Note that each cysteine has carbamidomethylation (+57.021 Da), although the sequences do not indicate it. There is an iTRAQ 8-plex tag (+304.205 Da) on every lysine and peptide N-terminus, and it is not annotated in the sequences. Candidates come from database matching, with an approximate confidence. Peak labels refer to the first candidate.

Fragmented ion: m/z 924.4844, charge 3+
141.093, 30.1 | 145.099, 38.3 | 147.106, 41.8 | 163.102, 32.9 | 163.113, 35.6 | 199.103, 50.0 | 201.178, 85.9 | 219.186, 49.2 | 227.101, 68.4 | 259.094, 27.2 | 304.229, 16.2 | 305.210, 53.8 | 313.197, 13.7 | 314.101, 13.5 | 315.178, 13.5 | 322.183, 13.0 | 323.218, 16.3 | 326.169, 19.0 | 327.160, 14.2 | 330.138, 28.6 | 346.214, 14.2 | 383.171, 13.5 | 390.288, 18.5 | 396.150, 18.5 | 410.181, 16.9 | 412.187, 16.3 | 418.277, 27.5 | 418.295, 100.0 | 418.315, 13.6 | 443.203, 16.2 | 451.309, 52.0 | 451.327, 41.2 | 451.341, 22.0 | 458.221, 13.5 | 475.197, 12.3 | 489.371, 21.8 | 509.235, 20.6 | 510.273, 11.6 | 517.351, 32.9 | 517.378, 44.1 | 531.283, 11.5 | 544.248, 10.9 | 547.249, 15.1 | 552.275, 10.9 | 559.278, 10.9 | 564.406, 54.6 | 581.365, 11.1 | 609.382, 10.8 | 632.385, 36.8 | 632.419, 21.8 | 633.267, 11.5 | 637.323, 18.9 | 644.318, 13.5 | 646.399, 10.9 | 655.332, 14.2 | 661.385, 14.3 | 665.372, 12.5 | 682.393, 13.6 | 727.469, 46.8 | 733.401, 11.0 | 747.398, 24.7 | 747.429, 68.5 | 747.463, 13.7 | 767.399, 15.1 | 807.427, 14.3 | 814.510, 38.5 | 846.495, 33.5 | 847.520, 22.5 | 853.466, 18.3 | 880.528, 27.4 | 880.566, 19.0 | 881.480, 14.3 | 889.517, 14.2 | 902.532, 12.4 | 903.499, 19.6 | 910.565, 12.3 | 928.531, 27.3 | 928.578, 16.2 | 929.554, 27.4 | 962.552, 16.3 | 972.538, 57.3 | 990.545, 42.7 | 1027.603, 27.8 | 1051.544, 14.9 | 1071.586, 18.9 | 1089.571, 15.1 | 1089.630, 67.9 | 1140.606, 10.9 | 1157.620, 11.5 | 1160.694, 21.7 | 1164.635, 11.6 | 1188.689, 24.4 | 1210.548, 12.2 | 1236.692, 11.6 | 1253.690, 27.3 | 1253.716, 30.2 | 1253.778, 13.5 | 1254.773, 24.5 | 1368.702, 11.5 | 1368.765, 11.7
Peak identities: y1 = 451.327, y2 = 564.406, y3 = 727.469, y4 = 814.510, y5 = 928.531, y6 = 1027.603, y8 = 1253.716, y9 = 1368.765, b1 = 418.295, b2 = 517.378, b3 = 632.385, b4 = 747.429, b5 = 846.495, b6 = 903.499, b7 = 990.545, b8 = 1089.630, b9 = 1188.689, y8-NH3 = 1236.692, b7-H2O = 972.538, b8-H2O = 1071.586, a2 = 489.371, a7 = 962.552, a9 = 1160.694
Leading candidate: LVN(deam)DVGSVVNTDPEVNSYLK (0.99)
Modifications: deamidation on N3
Formula: C108[13C]14H199N29[15N]2O41
Theoretical neutral mass: 2770.4850 Da
Error: -19.3 ppm
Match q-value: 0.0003

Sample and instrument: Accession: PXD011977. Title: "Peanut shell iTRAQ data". The sample was taken from Arachis hypogaea. Experimental condition: run type: fraction series; material: shell; extract: high-pH reversed-phase peptide fraction; itraq channels: mixed treatment conditions. Proteins were cut into peptides with trypsin. Data acquired on TripleTOF 5600.